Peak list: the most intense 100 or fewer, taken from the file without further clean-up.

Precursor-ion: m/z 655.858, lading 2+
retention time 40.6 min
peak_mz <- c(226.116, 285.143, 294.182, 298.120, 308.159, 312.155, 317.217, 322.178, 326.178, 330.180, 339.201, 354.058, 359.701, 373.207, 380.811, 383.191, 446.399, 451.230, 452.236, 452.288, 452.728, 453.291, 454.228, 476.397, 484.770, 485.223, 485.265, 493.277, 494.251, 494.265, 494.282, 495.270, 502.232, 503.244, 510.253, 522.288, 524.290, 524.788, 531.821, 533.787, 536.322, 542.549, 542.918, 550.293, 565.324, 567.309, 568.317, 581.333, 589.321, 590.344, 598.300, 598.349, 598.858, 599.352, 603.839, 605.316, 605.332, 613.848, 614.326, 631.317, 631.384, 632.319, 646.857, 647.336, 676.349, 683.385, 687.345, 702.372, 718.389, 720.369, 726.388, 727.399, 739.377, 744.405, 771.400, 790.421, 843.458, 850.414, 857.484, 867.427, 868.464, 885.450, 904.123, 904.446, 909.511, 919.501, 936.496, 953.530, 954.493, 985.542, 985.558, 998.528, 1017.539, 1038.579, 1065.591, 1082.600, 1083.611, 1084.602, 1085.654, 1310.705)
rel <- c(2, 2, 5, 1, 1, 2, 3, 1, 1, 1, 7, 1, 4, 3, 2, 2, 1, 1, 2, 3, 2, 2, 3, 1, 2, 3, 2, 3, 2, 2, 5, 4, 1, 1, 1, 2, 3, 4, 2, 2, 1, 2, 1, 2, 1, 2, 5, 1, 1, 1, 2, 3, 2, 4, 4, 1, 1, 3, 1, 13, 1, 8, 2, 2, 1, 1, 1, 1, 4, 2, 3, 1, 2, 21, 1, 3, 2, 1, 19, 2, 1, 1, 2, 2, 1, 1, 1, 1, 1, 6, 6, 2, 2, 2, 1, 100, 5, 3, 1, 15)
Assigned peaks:
* 294.182 = y2
* 494.265 = y4
* 631.317 = y5
* 744.405 = y6
* 857.484 = y7
* 985.542 = y8
* 493.277 = y8 2+
* 1082.600 = y9
* 598.349 = y10 2+
* 454.228 = b4
* 567.309 = b5
* 1017.539 = b9
* 726.388 = y6-H2O
* 484.770 = y8-NH3 2+
* 1065.591 = y9-NH3
* 308.159 = b3-H2O
* 550.293 = b5-NH3
* 646.857 = precursor-H2O 2+
* 647.336 = precursor-NH3 2+
* 1310.705 = precursor
* 226.116 = PQ internal
* 339.201 = LPQ internal
* 451.230 = IHEA internal
* 452.288 = LPQI internal
* 718.389 = PQIIHE internal
* 453.291 = LPQI internal isotope
* 632.319 = y5 isotope
* 1083.611 = y9 isotope
Ranking:
  DLPQIIHEAFK [almost certain, 99%]
PTMs: none; Elemental formula: C61H95N15O17; Theoretical neutral mass: 1309.7030 Da; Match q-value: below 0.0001; Observed mass: 1309.701 Da; Order not fixed by the main ion series: E8-A9, F10-K11

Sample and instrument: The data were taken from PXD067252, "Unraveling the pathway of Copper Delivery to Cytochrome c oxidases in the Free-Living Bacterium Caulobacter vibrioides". Source species: Caulobacter vibrioides NA1000. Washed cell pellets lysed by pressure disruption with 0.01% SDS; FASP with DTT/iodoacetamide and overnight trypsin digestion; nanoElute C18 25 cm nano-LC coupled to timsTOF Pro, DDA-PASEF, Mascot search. Sample details: strain: NA1000; material: whole cells. Digestion enzyme: trypsin. Which instrument? timsTOF Pro.